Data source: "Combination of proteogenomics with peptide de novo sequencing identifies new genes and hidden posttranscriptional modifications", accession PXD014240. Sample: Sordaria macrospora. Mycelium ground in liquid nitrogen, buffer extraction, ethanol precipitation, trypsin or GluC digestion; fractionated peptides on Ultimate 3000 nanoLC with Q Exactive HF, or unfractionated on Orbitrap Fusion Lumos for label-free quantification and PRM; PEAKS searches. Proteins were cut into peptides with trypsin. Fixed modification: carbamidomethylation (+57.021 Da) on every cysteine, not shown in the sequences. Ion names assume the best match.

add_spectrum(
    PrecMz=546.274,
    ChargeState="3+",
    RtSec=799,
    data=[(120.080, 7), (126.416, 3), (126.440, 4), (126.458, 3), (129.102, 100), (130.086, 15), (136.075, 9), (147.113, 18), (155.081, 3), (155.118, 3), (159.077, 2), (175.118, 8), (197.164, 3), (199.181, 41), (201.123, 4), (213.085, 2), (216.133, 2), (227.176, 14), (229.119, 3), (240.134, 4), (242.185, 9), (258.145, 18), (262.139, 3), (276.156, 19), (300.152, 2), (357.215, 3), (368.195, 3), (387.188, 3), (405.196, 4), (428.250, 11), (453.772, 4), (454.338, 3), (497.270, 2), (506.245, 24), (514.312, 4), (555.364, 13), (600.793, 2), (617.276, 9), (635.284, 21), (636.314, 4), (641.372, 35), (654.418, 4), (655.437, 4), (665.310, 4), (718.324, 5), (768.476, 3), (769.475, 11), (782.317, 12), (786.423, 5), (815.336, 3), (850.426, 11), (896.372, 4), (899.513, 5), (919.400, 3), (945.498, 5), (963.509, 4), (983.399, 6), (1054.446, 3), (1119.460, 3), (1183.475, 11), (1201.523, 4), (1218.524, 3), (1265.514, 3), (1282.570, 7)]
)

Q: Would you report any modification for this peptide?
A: The answer is yes: oxidation on M9.

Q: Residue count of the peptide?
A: Its length is 14 residues.

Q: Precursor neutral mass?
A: A neutral mass of 1635.800 Da follows from (m/z − 1.00728) × 3.

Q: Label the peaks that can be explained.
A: 147.11: y(1) +K; 276.16: y(2) +E; 405.20: y(3) +E; 506.25: y(4) +T; 635.28: y(5) +E; 782.32: y(6) +M(+15.99); 896.37: y(7) +N; 983.40: y(8) +S; 1054.45: y(9) +A; 1183.48: y(10) +E; 227.18: b(2) +II; 454.34: b(4) +KV; 654.42: b(6) +EA; 428.25: b(8)++ +SN; 129.10: y(1)-H2O; 130.09: y(1)-NH3; 258.15: y(2)-H2O; 387.19: y(3)-H2O; 617.28: y(5)-H2O; 718.32: y(6)-CH4SO; 919.40: y(8)-CH4SO; 1265.51: y(11)-NH3; 199.18: a(2); 159.08: AS internal; 201.12: VE-CO internal; 229.12: VE internal; 242.19: IK internal; 357.22: KVE internal

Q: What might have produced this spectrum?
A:
* IIKVEASNM(+15.99)ETEEK (confidence 0.99)